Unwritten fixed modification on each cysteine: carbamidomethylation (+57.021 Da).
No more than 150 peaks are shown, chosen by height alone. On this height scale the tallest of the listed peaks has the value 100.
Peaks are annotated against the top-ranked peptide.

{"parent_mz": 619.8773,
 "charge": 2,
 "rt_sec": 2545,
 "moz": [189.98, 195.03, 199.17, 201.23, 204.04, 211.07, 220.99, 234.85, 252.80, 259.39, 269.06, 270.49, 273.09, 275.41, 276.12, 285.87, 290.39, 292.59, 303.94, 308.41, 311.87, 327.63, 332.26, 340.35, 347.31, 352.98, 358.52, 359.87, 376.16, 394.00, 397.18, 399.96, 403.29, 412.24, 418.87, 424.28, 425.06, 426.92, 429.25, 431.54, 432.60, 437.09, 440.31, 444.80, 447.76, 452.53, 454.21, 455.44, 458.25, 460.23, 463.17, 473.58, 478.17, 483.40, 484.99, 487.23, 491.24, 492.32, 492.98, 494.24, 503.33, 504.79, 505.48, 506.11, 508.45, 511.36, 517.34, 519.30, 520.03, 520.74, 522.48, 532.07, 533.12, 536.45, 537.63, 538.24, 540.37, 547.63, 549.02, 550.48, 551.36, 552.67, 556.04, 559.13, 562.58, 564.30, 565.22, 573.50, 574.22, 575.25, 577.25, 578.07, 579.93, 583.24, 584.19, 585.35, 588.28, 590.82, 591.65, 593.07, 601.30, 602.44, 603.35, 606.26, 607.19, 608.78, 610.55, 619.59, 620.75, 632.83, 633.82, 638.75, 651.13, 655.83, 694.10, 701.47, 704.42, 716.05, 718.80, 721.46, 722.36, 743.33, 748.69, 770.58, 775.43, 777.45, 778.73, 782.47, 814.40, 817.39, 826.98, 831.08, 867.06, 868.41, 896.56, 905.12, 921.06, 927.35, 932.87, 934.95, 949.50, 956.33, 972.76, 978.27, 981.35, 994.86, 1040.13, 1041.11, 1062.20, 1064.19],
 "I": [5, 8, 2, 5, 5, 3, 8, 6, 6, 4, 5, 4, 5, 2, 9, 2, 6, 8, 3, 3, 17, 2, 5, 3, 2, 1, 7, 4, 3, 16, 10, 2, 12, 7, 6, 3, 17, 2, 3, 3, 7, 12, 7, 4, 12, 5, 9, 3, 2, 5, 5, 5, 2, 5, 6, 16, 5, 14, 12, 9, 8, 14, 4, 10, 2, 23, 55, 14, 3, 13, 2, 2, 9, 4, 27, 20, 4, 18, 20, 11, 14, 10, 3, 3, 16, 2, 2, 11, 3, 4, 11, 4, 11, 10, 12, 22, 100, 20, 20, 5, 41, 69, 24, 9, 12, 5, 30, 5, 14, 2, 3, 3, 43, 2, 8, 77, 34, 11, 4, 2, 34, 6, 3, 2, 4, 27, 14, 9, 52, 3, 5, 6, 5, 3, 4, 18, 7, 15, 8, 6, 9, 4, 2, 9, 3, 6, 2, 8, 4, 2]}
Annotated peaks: 403.29 is y3+; 460.23 is y4+; 517.34 is y5+; 588.28 is y6+; 701.47 is y7+; 814.40 is y8+; 927.35 is y9+; 520.74 is y10++; 425.06 is b4+; 538.24 is b5+; 651.13 is b6+; 722.36 is b7+; 949.50 is b10+; 704.42 is b7-H2O+; 397.18 is a4+
Best match: TPIILLAGGLDR (confidence 99%)
Modified residues: none
Theoretical neutral mass: 1237.7394 Da
Precursor error: +0.5 ppm
Share of listed intensity explained: 31%
Cleavages seen: 9 of 11
Species: Trichococcus patagoniensis
Precursor neutral mass: 1237.740 Da
Order not shown by the fragments: T1-P2, D11-R12

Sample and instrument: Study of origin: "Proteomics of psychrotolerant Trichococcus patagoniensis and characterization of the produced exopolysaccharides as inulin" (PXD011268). The specimen is from Trichococcus patagoniensis. The sample was digested using trypsin. Instrument used: LTQ Orbitrap. Fragmentation used: CID. Fragment tolerance: 0.5 m/z.